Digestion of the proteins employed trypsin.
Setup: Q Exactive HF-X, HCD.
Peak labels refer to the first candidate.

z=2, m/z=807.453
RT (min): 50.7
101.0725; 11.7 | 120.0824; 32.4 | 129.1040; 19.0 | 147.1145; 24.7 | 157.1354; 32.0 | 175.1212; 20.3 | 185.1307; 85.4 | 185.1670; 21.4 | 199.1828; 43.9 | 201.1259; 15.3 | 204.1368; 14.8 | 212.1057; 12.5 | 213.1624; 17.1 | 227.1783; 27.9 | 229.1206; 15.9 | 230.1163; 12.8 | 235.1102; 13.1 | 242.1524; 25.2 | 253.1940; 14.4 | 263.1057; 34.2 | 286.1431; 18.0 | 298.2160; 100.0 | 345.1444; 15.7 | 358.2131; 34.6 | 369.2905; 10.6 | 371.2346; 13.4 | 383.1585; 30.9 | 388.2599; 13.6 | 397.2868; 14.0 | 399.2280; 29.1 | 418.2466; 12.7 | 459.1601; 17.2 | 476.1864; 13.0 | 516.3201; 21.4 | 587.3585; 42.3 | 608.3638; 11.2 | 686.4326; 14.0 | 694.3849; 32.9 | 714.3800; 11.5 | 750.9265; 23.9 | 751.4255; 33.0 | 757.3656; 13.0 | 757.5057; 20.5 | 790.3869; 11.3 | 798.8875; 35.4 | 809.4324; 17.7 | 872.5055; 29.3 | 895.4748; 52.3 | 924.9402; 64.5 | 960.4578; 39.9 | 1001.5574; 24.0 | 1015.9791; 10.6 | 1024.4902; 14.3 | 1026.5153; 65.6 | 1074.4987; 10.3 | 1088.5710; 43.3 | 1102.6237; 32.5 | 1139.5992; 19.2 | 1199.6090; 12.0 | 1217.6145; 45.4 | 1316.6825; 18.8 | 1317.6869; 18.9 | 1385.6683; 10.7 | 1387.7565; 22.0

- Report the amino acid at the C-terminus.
  Lysine, K.

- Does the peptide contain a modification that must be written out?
  No modification to report.

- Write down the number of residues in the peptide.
  Number of residues: 15.

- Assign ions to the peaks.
  147.1145: y1
388.2599: y3
516.3201: y4
587.3585: y5
686.4326: y6
1088.5710: y10
1217.6145: y11
1316.6825: y12
185.1307: b2
298.2160: b3
397.2868: b4
129.1040: y1-H2O
371.2346: y3-NH3
1199.6090: y11-H2O
157.1354: a2
369.2905: a4
242.1524: int(AVA)
286.1431: int(DAV)
101.0725: imm(Q)
1317.6869: y12 13C

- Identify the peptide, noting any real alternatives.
  ALLVESEDAVAQQIK
Match probability: 99%
Likely interfering peptide: QTDMIMGSYGIGVSR/2 at m/z 807.90, with y1 175.1212, b2 230.1163, b3 345.1444, y4 418.2466, b4 476.1864, y9 895.4748, y10 1026.5153, y11 1139.5992, y13 1385.6683